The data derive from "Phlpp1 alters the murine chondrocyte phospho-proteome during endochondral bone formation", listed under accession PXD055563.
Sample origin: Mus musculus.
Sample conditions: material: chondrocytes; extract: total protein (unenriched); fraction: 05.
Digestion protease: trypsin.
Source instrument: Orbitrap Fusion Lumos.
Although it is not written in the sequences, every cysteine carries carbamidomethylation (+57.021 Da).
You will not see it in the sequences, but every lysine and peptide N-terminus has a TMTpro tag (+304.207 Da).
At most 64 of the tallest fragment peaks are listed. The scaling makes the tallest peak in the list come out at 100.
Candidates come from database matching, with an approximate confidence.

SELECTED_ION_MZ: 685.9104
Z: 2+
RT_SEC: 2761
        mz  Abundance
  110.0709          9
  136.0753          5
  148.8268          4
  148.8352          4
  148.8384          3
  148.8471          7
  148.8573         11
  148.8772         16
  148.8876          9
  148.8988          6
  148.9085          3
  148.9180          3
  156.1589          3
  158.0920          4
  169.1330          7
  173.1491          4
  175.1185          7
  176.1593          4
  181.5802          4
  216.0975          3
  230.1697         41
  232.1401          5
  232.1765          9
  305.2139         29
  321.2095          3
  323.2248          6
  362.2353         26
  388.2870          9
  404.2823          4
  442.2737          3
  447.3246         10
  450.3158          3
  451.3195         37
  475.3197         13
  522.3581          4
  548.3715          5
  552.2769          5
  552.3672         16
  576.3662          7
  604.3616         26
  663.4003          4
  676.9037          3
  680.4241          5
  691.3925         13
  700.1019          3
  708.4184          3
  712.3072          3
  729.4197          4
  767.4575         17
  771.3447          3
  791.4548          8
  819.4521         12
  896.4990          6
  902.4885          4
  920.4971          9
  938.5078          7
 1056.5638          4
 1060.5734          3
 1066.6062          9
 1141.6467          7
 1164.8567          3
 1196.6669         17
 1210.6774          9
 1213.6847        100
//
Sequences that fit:
1. VAESGATK	99%
Mods: only the fixed ones; Calculated mass: 1369.8062 Da; Cleavages seen: 6 of 7; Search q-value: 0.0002; Precursor neutral mass: 1369.806 Da; Residues whose order the peaks leave open: G5-A6
Assigned peaks:
internal-SGA 216.0975
tag ion 305.2139
b_1 404.2823
a_2 447.3246
y_1 451.3195
b_2 475.3197
y_2 552.3672
a_3 576.3662
b_3 604.3616
y_4-17 663.4003
prec-18^2+ 676.9037
y_4 680.4241
b_4 691.3925
y_5 767.4575
a_6 791.4548
b_6 819.4521
y_6 896.4990
b_7-18 902.4885
b_7 920.4971